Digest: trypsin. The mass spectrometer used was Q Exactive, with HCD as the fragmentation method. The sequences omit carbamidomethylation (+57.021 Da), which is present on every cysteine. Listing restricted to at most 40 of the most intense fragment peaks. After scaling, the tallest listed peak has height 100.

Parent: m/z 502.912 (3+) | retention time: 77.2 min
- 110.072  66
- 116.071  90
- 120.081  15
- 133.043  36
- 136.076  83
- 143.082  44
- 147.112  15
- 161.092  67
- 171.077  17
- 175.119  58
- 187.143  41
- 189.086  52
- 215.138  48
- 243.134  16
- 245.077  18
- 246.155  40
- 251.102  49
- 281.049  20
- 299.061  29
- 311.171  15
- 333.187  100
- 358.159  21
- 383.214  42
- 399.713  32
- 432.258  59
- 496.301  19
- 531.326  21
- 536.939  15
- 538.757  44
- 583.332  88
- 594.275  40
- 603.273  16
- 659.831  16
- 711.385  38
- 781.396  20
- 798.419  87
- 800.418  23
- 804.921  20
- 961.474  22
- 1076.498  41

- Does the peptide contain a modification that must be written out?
  None to report.

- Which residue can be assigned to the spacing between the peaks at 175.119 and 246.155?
  Delta = 71.036; match: alanine (A) (residue mass 71.037).

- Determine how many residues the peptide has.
  13 residues in total.

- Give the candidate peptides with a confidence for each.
  STLEDYSQSLHAR
Match probability: 99%

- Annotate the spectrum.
  y5 = 583.332, y7 = 798.419, imm. Y = 136.076, a2 = 161.092, imm. H = 110.072, y1 = 175.119, b2 = 189.086, int. YS = 251.102, int. TL = 215.138, y9++ = 538.757, y3 = 383.214, y9 = 1076.498, int. TL-CO = 187.143, y10-H2O++ = 594.275, y2 = 246.155, y6 = 711.385, y7++ = 399.713, y8 = 961.474, int. LED = 358.159, y7-NH3 = 781.396, y4 = 496.301, int. ED = 245.077, b2-H2O = 171.077, int. LE = 243.134, y10++ = 603.273, y11++ = 659.831

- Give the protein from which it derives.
  Oxidative stress-responsive serine-rich protein 1 (OSER1, Q9NX31), residues 232 to 244.

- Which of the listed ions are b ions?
  b2.